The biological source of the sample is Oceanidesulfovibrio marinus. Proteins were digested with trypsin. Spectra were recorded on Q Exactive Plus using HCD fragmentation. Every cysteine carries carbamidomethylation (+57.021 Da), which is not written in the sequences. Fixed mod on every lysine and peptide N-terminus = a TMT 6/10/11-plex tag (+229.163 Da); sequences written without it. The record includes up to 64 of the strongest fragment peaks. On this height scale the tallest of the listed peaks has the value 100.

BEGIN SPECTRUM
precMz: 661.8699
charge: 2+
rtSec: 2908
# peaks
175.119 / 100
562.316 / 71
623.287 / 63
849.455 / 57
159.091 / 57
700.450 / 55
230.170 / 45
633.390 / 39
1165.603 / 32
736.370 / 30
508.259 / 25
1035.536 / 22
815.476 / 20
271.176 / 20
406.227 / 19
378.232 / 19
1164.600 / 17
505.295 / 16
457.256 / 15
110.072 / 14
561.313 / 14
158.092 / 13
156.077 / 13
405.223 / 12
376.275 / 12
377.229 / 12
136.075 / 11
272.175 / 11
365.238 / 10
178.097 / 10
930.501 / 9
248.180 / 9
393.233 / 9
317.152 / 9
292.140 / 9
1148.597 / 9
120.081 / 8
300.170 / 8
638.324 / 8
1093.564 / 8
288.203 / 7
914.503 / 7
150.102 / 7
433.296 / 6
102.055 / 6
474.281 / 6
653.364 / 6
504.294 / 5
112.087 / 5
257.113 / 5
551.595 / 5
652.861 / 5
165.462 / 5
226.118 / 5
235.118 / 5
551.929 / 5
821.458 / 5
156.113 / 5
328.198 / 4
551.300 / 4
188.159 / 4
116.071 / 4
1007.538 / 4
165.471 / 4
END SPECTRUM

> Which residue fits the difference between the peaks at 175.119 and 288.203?
Gap of 113.084 observed, consistent with residue mass 113.084 for leucine or isoleucine (L/I).

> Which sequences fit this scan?
YDDLIWIR (99%)

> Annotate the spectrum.
- y1+, 175.12
- y2+, 288.20
- y3+, 474.28
- y5+, 700.45
- y6+, 815.48
- y7+, 930.50
- b1+, 393.23
- b2+, 508.26
- b3+, 623.29
- b4+, 736.37
- b5+, 849.46
- b6+, 1035.54
- y1-NH3+, 158.09
- y2-NH3+, 271.18
- y3-NH3+, 457.26
- a1+, 365.24
- a5+, 821.46
- a6+, 1007.54
- prec-H2O++, 652.86
- int. IW-CO, 272.18
- int. IW, 300.17
- imm R-NH3, 112.09
- imm Y, 136.08
- imm W, 159.09
- intact tag, 230.17
- prec-H2O++ 13C, 653.36

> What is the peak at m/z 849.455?
The peak at m/z 849.455 is assigned to b5+, which represents the first 5 residues (YDDLI), charge 1+.